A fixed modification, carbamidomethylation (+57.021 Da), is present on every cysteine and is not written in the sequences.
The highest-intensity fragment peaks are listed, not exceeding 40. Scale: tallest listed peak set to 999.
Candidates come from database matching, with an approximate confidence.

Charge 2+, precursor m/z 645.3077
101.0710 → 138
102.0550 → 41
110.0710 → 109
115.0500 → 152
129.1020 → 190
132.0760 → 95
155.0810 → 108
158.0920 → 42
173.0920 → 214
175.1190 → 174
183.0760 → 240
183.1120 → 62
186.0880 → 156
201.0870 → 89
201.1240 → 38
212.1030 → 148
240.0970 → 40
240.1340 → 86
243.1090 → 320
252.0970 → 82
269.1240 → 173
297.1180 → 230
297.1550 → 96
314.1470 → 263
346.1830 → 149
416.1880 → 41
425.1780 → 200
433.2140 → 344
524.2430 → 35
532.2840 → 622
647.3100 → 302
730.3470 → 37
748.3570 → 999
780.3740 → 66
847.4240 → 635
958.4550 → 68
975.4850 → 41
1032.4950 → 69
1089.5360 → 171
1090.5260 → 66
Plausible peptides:
* EAGGQVTDVSGNR (99%)
Modifications: none
Monoisotopic mass: 1288.6008 Da
Mass error: +0.1 ppm
Bond coverage: 9 of 12
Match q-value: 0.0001
Species: Neurospora crassa
Residues whose order the peaks leave open: E1-A2, G11-N12
Fragment matches:
101.07 immonium Q
102.06 a1
115.05 int GG
158.09 y1-NH3
173.09 a2
175.12 y1
183.08 b2-H2O
183.11 int VT-H2O
186.09 int GQ
201.09 b2
201.12 int VT
240.10 b3-H2O
243.11 int GGQ
297.12 b4-H2O
314.15 int AGGQ
346.18 y3
416.19 y4-NH3
425.18 b5-H2O
433.21 y4
524.24 b6-H2O
532.28 y5
647.31 y6
730.35 y7-H2O
748.36 y7
847.42 y8
958.46 y9-NH3
975.49 y9
1089.54 y11

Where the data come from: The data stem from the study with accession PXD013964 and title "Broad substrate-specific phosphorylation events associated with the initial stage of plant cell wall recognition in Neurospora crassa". The sample originates from Neurospora crassa. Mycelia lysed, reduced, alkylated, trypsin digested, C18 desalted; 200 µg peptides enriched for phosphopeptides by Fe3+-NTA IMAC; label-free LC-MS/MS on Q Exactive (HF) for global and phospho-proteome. Proteolytic enzyme: trypsin.